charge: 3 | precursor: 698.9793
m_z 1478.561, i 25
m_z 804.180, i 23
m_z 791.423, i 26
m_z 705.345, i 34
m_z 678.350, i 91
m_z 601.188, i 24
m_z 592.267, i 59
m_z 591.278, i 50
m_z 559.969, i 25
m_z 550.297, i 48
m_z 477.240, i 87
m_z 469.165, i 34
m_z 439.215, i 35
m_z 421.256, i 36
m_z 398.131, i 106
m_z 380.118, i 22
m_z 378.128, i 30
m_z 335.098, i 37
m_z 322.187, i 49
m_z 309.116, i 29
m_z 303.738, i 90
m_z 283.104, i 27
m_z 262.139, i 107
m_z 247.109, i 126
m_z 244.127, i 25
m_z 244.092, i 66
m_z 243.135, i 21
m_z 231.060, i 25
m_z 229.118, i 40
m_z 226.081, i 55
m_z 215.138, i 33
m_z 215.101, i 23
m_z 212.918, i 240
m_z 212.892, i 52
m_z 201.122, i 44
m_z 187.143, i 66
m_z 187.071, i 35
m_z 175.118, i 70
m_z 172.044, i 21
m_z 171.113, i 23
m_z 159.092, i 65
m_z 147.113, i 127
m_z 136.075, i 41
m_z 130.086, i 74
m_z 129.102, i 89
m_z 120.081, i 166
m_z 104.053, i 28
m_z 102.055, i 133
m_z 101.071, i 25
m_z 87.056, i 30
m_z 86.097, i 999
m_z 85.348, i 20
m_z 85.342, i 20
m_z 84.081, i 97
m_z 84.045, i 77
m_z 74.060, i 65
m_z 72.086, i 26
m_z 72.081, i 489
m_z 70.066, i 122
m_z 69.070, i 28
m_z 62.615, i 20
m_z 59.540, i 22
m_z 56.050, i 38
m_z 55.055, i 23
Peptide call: [Gln->pyro-Glu]-QNGDADDFDLETIQEVFR, confident
Modifications: cyclisation to pyroglutamate on the N-terminus | Molecular formula: C90H131N23O35 | Calculated mass: 2093.9178 Da | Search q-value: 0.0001 | Neutral mass: 2093.916 Da | Stretches of unproven order: Q1-N2, D6-I13
Peak annotations:
mz,ion
175.118,y1 +R
322.187,y2 +F
421.256,y3 +V
550.297,y4 +E
678.350,y5 +Q
226.081,b2 +[Gln->pyro-Glu]-QN
283.104,b3 +G
398.131,b4 +D
469.165,b5 +A
380.118,b4-H2O
84.045,a1
187.071,DA internal
187.143,TI-CO internal
201.122,DL-CO internal
215.138,TI internal
229.118,DL internal
231.060,DD internal
243.135,LE internal
244.092,GDA internal
378.128,DDF internal
72.081,immonium V
74.060,immonium T
86.097,immonium L/I
87.056,immonium N
101.071,immonium Q
102.055,immonium E
120.081,immonium F

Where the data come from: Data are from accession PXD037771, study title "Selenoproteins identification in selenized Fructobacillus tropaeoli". Sample source (organism): Fructobacillus tropaeoli. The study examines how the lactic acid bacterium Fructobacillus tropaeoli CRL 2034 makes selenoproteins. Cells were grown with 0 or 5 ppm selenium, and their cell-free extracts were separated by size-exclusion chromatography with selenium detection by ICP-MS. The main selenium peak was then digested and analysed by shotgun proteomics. Recorded for this sample: strain: CRL 2034; material: cell-free extract; medium: MRSf; time: 24 h growth; extract: size-exclusion chromatography selenium peak fraction, trypsin digest. Enzyme used for proteolysis: trypsin. The mass spectrometer used was Q Exactive HF, with HCD as the fragmentation method.